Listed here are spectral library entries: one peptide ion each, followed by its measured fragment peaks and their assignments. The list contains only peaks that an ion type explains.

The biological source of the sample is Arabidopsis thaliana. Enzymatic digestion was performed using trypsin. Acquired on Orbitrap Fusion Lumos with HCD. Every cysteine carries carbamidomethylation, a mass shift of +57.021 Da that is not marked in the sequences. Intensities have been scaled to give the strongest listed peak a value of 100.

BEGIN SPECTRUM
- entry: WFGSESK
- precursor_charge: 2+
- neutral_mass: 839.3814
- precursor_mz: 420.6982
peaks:
120.081 / 89 "imm(F)"
129.102 / 100 "y1-H2O"
130.086 / 25 "y1-NH3"
147.112 / 35 "y1"
159.091 / 96 "imm(W)"
216.134 / 11 "y2-H2O"
234.145 / 43 "y2"
274.119 / 27 "internal FGS-H2O"
292.129 / 7 "internal FGS"
306.161 / 9 "a2"
345.180 / 10 "y3-H2O"
450.217 / 6 "y4"
507.242 / 31 "y5"
654.308 / 30 "y6"
END SPECTRUM
Conf.: almost certain

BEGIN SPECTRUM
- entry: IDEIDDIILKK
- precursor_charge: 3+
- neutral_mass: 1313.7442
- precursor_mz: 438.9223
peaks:
129.101 / 100 "y1-H2O"
130.086 / 15 "y1-NH3"
147.112 / 41 "y1"
201.122 / 35 "a2"
229.117 / 34 "b2"
257.193 / 10 "y2-H2O"
275.205 / 44 "y2"
330.166 / 11 "a3"
344.143 / 39 "internal IDD"
358.159 / 20 "b3"
388.289 / 51 "y3"
457.224 / 36 "internal IDDI"
501.371 / 26 "y4"
614.454 / 13 "y5"
729.479 / 25 "y6"
844.507 / 62 "y7"
END SPECTRUM
Conf.: almost certain

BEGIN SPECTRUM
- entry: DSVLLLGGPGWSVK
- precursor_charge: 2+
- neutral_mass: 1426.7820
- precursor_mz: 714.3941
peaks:
129.101 / 13 "y1-H2O"
147.112 / 6 "y1"
159.091 / 5 "imm(W)"
203.066 / 7 "b2"
228.133 / 10 "internal LGG"
282.181 / 8 "internal SVL-H2O"
284.123 / 65 "b3-H2O"
300.192 / 6 "internal SVL"
302.134 / 60 "b3"
333.212 / 24 "y3"
397.209 / 9 "b4-H2O"
415.218 / 40 "b4"
500.309 / 8 "a5"
510.288 / 10 "b5-H2O"
519.296 / 7 "y4"
528.303 / 12 "b5"
673.366 / 22 "y6"
730.388 / 28 "y7"
787.408 / 100 "y8"
900.492 / 71 "y9"
1013.571 / 35 "y10"
1126.661 / 13 "y11"
END SPECTRUM
Conf.: highly likely

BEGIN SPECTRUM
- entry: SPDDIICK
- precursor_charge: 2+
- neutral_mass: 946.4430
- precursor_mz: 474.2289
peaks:
129.102 / 84 "y1-H2O"
130.086 / 23 "y1-NH3"
133.042 / 24 "imm(C(cam))"
147.112 / 43 "y1"
157.097 / 55 "a2"
185.092 / 40 "b2"
307.142 / 100 "y2"
328.114 / 29 "internal PDD"
344.144 / 18 "internal DDI"
415.144 / 20 "b4"
420.226 / 46 "y3"
430.713 / 72 "y7++"
457.224 / 17 "internal DDII"
533.308 / 21 "y4"
648.335 / 43 "y5"
763.366 / 98 "y6"
END SPECTRUM
Conf.: almost certain

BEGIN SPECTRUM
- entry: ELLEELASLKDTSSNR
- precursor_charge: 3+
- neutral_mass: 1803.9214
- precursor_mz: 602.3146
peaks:
175.118 / 23 "y1"
215.138 / 100 "a2"
225.123 / 15 "b2-H2O"
243.134 / 64 "b2"
338.204 / 9 "b3-H2O"
404.201 / 13 "y7++"
463.228 / 15 "y4"
504.262 / 15 "y9++"
539.777 / 32 "y10++"
564.276 / 30 "y5"
596.319 / 43 "y11++"
651.833 / 10 "y12-H2O++"
660.837 / 44 "y12++"
679.301 / 46 "y6"
716.357 / 32 "y13-H2O++"
725.361 / 71 "y13++"
781.903 / 43 "y14++"
782.406 / 47 "y14++ 13C"
807.393 / 39 "y7"
920.472 / 15 "y8"
1007.510 / 49 "y9"
1078.551 / 18 "y10"
1079.554 / 20 "y10 13C"
END SPECTRUM
Conf.: almost certain

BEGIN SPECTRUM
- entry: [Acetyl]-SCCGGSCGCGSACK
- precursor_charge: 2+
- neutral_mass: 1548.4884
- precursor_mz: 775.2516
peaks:
129.102 / 6 "y1-H2O"
130.049 / 8 "b1"
130.086 / 10 "y1-NH3"
133.043 / 64 "imm(C(cam))"
147.113 / 13 "y1"
216.097 / 10 "internal GSA"
218.057 / 12 "internal CG"
272.069 / 67 "b2-H2O"
275.080 / 17 "internal CGG"
290.080 / 11 "b2"
307.143 / 54 "y2"
321.069 / 11 "internal CC"
362.110 / 11 "internal CGGS"
378.093 / 10 "internal CCG"
378.180 / 36 "y3"
465.212 / 20 "y4"
522.233 / 48 "y5"
564.154 / 11 "b5"
682.265 / 23 "y6"
739.285 / 56 "y7"
899.315 / 34 "y8"
986.350 / 28 "y9"
1043.370 / 32 "y10"
1100.390 / 100 "y11"
1260.422 / 34 "y12"
END SPECTRUM
Conf.: almost certain